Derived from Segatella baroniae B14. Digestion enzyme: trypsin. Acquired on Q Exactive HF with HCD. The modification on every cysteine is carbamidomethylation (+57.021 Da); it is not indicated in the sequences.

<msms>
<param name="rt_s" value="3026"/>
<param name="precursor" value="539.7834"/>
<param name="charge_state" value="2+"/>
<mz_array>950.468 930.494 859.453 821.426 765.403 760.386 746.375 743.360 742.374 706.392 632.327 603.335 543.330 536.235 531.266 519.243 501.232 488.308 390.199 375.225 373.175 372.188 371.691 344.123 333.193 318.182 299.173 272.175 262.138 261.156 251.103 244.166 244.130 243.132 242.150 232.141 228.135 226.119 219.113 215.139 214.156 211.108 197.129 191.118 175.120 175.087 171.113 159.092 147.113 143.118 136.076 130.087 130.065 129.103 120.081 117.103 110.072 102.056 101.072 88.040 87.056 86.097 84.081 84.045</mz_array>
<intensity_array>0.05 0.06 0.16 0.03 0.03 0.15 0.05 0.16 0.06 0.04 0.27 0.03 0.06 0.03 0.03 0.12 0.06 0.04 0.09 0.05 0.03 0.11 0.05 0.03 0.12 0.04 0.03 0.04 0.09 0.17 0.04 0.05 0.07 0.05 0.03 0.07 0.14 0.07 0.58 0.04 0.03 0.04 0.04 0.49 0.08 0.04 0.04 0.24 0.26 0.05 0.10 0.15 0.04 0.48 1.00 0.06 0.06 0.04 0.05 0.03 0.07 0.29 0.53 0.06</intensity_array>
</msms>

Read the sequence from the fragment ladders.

The uncharged mass of the precursor at m/z 539.7834 (2+) is 1077.552 Da.

y series, read from the C-terminus, beginning at water plus a proton (19.018):
y1 147.113: +128.095 = K
y2 333.193: +186.080 = W
y4 543.330: +210.137 = a mass that would fit L/I + P
y5 706.392: +163.062 = Y
y6 821.426: +115.034 = D
y7 950.468: +129.042 = E
From the end of the y ladder to the whole peptide (MH+): 128.09 = K

From a start of one proton (1.007), the b ions read from the N-terminal end:
b 373.175: +372.168 = a gap consistent with W + W
b 536.235: +163.060 = Y
b 746.375: +210.140 = a mass that would fit L/I + P
From the final b ion to the whole peptide (MH+ minus water): 314.17 = a mass that would fit K + W

These steps get as far as KEDY[210.140]WK, leaving the gaps open.

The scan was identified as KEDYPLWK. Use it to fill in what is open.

- PL: calculated 210.137, observed 210.140
Its calculated mass is 1077.549 Da, and the precursor gives 1077.552.

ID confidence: probable, 95%
Ion assignments:
147.113 y1
333.193 y2
543.330 y4
706.392 y5
821.426 y6
950.468 y7
373.175 b3
536.235 b4
746.375 b6
129.103 y1-H2O
130.087 y1-NH3
531.266 precursor-NH3++
84.045 E-H2O immonium
84.081 K-NH3 immonium
86.097 L/I immonium
88.040 D immonium
102.056 E immonium
136.076 Y immonium
159.092 W immonium
Probably mixed in: FAVQLEENK/2 at m/z 539.28, with b2 219.113, y2 261.156, b3 318.182, y3 390.199, y4 519.243, y5 632.327, y6 760.386, y7 859.453, y8 930.494